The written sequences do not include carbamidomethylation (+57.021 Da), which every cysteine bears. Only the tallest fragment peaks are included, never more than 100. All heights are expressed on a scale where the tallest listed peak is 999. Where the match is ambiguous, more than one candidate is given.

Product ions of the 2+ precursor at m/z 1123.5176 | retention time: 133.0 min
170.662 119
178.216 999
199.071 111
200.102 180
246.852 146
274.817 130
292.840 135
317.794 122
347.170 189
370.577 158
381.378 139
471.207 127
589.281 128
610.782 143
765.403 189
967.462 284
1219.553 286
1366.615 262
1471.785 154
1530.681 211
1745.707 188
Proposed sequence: AQFLEQYFHDSDLAQFMR
Reliability: highly likely
Other candidates: none in contention
PTMs: none
Molecular formula: C102H144N26O30S
Monoisotopic mass: 2245.0262 Da
Bond coverage: 5 of 17
Protein match: Tripeptidyl-peptidase 1 (TPP1, O14773)
Protein positions: 228-245
Taxon: Homo sapiens
Annotated peaks:
| m/z | ion |
|---|---|
| 765.403 | y6 |
| 967.462 | y8 |
| 1219.553 | y10 |
| 200.102 | b2 |
| 347.170 | b3 |

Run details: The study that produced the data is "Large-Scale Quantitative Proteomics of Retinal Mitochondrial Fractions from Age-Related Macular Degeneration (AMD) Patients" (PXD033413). The sample material stems from Homo sapiens. Experimental condition: material: retinal pigment epithelium, organelle-enriched fraction; clinical group: early AMD (Minnesota Grading System stage 2). Digestion: trypsin. The mass spectrometer was Orbitrap Fusion Lumos.